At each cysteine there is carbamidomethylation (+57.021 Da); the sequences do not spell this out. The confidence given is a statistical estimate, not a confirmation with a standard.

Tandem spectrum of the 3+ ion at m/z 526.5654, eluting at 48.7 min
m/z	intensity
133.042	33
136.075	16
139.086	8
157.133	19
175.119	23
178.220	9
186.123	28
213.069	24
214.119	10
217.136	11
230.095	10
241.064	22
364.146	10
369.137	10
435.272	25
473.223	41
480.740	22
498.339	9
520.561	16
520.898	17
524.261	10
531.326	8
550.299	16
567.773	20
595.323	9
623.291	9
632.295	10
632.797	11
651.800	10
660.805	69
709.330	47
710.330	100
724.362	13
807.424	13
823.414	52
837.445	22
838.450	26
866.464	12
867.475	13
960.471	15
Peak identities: 175.119 (y1 +R) | 435.272 (y3 +FI) | 550.299 (y4 +D) | 710.330 (y5 +C) | 823.414 (y6 +I) | 960.471 (y7 +H) | 480.740 (y7 2+) | 524.261 (y8 2+ +S) | 567.773 (y9 2+ +S) | 632.295 (y10 2+ +E) | 660.805 (y11 2+ +G) | 709.330 (y12 2+ +P) | 473.223 (y12 3+) | 623.291 (y10-H2O 2+) | 651.800 (y11-H2O 2+) | 369.137 (b7-H2O 2+) | 133.042 (a1) | 230.095 (a2) | 520.561 (precursor-H2O 3+) | 520.898 (precursor-H2O 3+ isotope) | 632.797 (y10 2+ isotope)
Best candidate: CPGESSHICDFIR
Assignment confidence: almost certain
Mods: only the fixed ones; Calculated mass: 1576.6762 Da; Share of listed intensity explained: 67%; Bonds covered: 11 of 12; Taxon: Homo sapiens; Neutral mass: 1576.674 Da; Residues whose order the peaks leave open: F11-I12

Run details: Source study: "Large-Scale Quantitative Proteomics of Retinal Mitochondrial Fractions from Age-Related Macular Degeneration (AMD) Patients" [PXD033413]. Sample from Homo sapiens. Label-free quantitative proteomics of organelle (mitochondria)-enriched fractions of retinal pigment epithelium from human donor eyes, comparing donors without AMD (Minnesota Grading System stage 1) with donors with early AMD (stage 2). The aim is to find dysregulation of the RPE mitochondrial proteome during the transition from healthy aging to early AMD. Experimental condition: material: retinal pigment epithelium, organelle-enriched fraction; clinical group: no AMD (Minnesota Grading System stage 1). The peptides result from digestion with trypsin. Instrument: Orbitrap Fusion Lumos.